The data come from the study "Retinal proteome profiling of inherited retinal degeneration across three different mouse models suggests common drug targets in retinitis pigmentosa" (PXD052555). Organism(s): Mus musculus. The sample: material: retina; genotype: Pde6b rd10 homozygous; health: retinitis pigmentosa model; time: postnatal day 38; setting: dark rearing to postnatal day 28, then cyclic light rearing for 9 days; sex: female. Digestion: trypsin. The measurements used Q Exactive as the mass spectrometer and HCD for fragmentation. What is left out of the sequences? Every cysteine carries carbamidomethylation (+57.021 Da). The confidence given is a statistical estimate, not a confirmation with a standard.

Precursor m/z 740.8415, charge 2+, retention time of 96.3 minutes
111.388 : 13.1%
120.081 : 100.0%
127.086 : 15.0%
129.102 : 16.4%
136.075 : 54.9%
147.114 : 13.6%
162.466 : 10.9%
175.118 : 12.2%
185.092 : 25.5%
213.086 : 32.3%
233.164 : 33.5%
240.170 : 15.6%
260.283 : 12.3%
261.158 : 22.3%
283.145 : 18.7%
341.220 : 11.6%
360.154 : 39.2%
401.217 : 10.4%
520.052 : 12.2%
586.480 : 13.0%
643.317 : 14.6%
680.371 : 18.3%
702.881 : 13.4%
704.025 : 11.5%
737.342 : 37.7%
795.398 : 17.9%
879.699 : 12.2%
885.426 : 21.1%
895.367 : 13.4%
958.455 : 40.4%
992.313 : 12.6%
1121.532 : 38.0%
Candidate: DPFYYDYQTLR - 0.99
Theoretical neutral mass: 1479.6670 Da | Share of listed intensity explained: 52% | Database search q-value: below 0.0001 | Protein match: FXYD domain-containing ion transport regulator 6 (Fxyd6, Q9D164) | Organism: Mus musculus
Peak assignments:
ion	m/z
F immonium	120.081
Y immonium	136.075
y7	958.455
b3	360.154
y8	1121.532
b2	213.086
a2	185.092
y5	680.371
y6	795.398
y1	175.118